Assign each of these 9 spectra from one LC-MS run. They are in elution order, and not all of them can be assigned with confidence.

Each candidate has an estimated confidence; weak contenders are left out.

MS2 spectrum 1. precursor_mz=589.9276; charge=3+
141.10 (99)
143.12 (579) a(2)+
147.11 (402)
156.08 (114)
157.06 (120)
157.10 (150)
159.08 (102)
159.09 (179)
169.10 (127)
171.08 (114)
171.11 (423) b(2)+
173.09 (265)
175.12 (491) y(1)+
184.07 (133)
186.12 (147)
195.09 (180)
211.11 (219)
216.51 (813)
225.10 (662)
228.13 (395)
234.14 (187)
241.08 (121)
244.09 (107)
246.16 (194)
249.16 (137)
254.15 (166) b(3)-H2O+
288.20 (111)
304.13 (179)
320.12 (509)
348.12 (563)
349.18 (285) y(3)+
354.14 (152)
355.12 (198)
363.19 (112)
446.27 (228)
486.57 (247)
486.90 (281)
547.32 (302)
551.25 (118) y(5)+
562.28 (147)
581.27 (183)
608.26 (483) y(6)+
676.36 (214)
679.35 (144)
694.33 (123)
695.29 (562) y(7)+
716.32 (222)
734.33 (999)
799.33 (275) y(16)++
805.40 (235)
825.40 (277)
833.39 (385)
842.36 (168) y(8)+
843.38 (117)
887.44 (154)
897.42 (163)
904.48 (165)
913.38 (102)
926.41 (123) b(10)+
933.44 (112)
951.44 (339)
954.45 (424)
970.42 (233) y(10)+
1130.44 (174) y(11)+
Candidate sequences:
  VATATGHC[Carbamidomethyl]GAFSGSDSSR (very strong)
Modifications: carbamidomethylation on C8
Formula: C70H110N24O28S
Observed mass: 1766.761 Da

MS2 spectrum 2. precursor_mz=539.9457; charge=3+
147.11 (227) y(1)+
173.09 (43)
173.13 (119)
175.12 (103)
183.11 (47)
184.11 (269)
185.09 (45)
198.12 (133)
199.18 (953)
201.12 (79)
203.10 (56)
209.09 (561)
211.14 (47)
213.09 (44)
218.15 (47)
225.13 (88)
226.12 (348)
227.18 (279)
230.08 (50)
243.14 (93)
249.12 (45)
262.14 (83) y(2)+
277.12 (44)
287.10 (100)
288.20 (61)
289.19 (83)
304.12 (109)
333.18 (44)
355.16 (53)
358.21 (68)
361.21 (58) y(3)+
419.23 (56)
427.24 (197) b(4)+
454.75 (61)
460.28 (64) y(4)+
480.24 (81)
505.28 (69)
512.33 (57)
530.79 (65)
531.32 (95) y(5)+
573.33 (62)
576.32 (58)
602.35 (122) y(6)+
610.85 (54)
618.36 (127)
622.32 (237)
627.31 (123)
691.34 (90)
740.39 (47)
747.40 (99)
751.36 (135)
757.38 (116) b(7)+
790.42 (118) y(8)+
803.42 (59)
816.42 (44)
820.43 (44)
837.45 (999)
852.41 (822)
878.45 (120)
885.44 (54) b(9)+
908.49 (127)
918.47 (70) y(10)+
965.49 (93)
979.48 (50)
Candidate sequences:
  RAAQLC[Carbamidomethyl]GAGMAAVVDK (strong)
Modifications: carbamidomethylation on C6
Formula: C66H116N22O21S2
Observed mass: 1616.815 Da
Further peaks fit a co-eluting peptide: NKPLFFADK [z=2] - b(2)+ 243.14, y(3)+ 333.18, y(4)+ 480.24, y(5)+ 627.31, y(7)+ 837.45

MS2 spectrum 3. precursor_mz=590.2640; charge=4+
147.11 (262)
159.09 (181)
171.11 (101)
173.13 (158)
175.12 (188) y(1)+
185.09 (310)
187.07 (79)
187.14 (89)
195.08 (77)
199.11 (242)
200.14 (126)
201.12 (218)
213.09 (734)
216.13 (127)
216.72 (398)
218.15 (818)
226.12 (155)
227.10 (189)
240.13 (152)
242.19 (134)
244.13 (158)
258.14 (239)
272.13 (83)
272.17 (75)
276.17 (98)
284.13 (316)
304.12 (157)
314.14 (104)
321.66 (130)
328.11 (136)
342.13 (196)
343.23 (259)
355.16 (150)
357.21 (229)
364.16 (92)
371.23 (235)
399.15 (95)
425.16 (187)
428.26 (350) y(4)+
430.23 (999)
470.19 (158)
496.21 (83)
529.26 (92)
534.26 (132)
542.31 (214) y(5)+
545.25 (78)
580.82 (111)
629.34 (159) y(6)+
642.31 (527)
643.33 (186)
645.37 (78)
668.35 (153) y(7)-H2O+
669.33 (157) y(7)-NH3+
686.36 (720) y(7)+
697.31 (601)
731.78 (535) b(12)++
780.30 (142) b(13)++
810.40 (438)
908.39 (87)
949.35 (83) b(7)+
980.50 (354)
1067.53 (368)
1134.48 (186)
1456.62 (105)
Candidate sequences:
  RC[Carbamidomethyl]ELC[Carbamidomethyl]DDGHFGDPLGSNGPVR (strong)
Modifications: carbamidomethylation on C2 and carbamidomethylation on C5
Formula: C96H148N32O34S2
Observed mass: 2357.027 Da
Further peaks fit a co-eluting peptide: ISGLIYEETR [z=2] - b(2)+ 201.12, b(3)+ 258.14, y(2)+ 276.17, b(4)+ 371.23, y(4)+ 534.26, y(5)+ 697.31, y(6)+ 810.40, y(8)+ 980.50, y(9)+ 1067.53

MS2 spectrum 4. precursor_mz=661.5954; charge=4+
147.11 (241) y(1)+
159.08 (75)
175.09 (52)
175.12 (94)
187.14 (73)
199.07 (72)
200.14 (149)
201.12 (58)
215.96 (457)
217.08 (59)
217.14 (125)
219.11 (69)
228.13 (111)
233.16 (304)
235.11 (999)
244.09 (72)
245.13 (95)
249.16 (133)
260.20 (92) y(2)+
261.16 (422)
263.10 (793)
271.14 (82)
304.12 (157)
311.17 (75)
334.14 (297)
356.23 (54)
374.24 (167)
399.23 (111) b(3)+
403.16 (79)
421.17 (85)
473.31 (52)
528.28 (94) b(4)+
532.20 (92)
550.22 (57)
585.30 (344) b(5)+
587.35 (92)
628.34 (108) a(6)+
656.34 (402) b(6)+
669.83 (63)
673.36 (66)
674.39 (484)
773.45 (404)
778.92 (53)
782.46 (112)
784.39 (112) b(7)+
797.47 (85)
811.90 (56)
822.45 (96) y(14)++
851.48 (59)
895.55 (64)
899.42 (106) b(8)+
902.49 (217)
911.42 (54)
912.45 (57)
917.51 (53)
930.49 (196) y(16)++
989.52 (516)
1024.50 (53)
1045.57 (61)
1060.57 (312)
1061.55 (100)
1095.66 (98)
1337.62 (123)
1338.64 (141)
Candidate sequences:
  RLEEGAQDTSDTLEQLRQELAIK (strong)
Modifications: none
Formula: C110H187N33O42
Observed mass: 2642.352 Da
Further peaks fit a co-eluting peptide: DFASEVSNVLNK [z=2] - y(2)+ 261.16, b(2)+ 263.10, b(3)+ 334.14, y(3)+ 374.24, b(4)+ 421.17, y(4)+ 473.31, b(5)+ 550.22, y(5)+ 587.35, y(6)+ 674.39, y(7)+ 773.45, y(8)+ 902.49, y(9)+ 989.52

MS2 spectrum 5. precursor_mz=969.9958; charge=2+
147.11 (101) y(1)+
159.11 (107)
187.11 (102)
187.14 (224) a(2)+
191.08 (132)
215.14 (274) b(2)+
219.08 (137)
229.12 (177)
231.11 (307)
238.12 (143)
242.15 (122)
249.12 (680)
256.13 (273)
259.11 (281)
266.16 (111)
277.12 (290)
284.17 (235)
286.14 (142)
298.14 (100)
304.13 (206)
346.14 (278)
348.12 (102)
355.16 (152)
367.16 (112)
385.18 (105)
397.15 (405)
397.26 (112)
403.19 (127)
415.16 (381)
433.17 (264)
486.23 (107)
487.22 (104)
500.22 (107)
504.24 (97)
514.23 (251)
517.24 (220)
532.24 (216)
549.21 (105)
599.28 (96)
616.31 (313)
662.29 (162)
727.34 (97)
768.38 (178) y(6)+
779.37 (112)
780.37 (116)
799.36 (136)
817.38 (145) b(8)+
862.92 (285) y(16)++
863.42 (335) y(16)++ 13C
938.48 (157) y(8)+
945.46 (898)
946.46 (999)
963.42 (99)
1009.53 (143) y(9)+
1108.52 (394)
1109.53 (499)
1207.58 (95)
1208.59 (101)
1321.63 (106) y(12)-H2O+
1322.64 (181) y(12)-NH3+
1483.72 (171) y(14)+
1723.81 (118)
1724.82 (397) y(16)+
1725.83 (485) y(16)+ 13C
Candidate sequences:
  TLLQGSGC[Carbamidomethyl]LAGIYLEESK (strong)
Modifications: carbamidomethylation on C8
Formula: C84H139N21O29S
Observed mass: 1937.977 Da

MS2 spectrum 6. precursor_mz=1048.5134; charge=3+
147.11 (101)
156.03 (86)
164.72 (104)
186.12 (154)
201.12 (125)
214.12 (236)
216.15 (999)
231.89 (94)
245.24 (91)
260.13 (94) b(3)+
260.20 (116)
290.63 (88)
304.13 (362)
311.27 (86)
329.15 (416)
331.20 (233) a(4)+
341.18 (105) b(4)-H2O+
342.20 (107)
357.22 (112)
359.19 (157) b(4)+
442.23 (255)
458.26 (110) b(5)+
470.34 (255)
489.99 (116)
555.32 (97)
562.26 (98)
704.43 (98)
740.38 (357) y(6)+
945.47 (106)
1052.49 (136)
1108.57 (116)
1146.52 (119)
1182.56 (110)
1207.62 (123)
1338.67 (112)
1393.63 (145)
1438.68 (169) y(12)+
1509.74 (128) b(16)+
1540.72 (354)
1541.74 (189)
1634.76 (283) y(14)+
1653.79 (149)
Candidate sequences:
  TTGVVLDSGDGVTHAVPVYEGFAMPHSIMR (weak)
Observed mass: 3142.518 Da

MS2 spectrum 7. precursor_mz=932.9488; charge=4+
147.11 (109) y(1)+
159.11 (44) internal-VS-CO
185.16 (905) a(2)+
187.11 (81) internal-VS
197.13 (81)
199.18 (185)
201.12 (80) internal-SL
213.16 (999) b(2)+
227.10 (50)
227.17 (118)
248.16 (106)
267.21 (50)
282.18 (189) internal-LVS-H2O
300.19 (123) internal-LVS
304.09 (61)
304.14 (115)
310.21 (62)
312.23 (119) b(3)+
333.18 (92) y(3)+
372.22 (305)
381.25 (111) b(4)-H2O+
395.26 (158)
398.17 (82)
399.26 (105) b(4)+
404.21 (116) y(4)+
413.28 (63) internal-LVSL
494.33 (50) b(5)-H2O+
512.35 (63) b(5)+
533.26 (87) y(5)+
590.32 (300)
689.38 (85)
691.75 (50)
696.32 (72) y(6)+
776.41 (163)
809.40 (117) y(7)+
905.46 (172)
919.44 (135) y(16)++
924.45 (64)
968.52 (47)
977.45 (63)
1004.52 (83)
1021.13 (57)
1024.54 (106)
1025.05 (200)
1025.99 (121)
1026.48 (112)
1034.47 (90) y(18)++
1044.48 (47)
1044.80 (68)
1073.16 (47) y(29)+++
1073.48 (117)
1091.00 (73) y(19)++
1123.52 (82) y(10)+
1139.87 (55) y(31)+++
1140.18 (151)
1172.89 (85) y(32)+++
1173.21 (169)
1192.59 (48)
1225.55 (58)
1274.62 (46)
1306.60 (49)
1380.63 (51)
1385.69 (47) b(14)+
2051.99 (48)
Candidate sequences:
  VLVSLSAGGRDESNYLDDALMRQDAQDLYEAGEK (strong)
Modifications: none
Formula: C157H250N44O59S
Observed mass: 3727.766 Da

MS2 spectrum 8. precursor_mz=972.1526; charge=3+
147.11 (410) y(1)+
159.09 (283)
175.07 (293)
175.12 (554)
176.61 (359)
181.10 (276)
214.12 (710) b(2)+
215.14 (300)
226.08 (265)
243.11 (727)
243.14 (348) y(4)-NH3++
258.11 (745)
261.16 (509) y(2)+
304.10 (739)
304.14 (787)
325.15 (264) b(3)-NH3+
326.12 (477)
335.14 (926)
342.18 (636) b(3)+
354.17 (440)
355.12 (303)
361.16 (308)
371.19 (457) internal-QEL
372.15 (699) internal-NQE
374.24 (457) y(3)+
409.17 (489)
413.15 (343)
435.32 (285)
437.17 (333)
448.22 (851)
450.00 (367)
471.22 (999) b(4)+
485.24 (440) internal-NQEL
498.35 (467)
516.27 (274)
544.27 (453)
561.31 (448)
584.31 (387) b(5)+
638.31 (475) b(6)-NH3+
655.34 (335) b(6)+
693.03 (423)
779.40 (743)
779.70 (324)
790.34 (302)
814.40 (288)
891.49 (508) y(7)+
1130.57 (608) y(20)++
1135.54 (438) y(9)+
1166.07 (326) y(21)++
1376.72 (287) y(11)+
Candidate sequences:
  VNQELAGYTGGDVSFLKEDFELQLNK (strong)
Modifications: none
Formula: C130H200N32O44
Observed mass: 2913.436 Da

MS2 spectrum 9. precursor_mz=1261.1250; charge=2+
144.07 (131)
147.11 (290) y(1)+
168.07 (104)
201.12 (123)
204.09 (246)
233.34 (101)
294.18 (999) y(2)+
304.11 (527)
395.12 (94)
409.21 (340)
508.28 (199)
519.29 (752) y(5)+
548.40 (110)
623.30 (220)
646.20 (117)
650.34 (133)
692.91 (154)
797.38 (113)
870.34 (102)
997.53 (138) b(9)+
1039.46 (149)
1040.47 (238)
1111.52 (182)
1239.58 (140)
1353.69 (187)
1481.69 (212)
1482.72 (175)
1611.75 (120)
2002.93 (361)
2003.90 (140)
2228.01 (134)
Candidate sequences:
  DVDRIIGLDQVAGMSETAMPGAFK (weak)
Observed mass: 2520.235 Da

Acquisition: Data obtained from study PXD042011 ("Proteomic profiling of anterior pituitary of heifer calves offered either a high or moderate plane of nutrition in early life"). Species of origin: Bos taurus. Sample conditions: material: anterior pituitary; time: 21 weeks of age. Digestion of the proteins employed trypsin. Instrument: Q Exactive HF; fragmentation: HCD.